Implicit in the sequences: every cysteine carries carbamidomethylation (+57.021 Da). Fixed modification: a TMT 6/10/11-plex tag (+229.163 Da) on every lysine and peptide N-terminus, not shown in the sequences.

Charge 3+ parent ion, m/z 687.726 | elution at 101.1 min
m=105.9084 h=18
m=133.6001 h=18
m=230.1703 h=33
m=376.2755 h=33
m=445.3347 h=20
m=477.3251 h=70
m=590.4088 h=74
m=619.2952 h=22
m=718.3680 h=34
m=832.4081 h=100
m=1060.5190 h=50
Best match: MEEVNVELAQVLTK
P(correct): 99%
Elemental formula: C85[13C]8H159N19[15N]2O28S
Bonds covered: 7 of 13
Protein match: Structural maintenance of chromosomes protein (smc1b, A0AB32THU2)
Taxon: Danio rerio
Order not shown by the fragments: M1-E3, V6-E7, L8-V11
Matched peaks: y1 = 376.2755, y2 = 477.3251, y3 = 590.4088, b3 = 619.2952, b4 = 718.3680, b5 = 832.4081, b7 = 1060.5190, tag ion = 230.1703

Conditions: Organism of origin: Danio rerio. Conditions of this sample: material: testis; time: 21 days exposure. Digestion of the proteins employed trypsin. Mass spectrometer used: Q Exactive.